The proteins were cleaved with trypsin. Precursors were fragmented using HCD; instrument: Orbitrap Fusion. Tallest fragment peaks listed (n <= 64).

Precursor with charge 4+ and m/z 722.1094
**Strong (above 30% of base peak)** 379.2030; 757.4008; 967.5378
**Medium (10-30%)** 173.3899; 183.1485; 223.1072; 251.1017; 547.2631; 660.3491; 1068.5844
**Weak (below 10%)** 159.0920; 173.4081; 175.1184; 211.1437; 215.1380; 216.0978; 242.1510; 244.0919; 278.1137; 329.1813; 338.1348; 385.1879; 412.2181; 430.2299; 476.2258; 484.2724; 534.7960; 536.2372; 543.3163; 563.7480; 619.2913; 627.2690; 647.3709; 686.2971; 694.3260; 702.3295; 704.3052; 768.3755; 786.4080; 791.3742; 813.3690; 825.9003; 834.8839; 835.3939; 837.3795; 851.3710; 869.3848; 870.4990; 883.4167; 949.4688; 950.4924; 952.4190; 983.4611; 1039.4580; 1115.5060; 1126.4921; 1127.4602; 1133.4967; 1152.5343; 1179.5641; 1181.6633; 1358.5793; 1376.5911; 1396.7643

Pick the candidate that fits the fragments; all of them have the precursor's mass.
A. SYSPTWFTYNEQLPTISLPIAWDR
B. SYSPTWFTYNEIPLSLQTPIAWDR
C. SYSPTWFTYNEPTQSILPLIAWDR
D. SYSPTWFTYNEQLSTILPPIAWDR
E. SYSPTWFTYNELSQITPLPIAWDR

It's E: SYSPTWFTYNELSQITPLPIAWDR.

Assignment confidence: near certain
Peak identities: 159.0920 is imm. W; 175.1184 is y1; 183.1485 is int(PL-28); 211.1437 is int(PL); 215.1380 is int(IT); 216.0978 is int(SQ); 223.1072 is a2; 242.1510 is int(QI); 244.0919 is int(NE); 251.1017 is b2; 278.1137 is int(YN); 329.1813 is int(LSQ); 338.1348 is b3; 379.2030 is y6^2; 385.1879 is int(PTW); 430.2299 is int(SQIT); 476.2258 is y3; 484.2724 is y8^2; 534.7960 is y9^2; 536.2372 is b5; 547.2631 is y4; 660.3491 is y5; 704.3052 is b6-18; 757.4008 is y6; 851.3710 is b7-18; 869.3848 is b7; 952.4190 is b8-18; 967.5378 is y8; 1068.5844 is y9; 1133.4967 is b9; 1181.6633 is y10; 1358.5793 is b11-18; 1376.5911 is b11; 1396.7643 is y12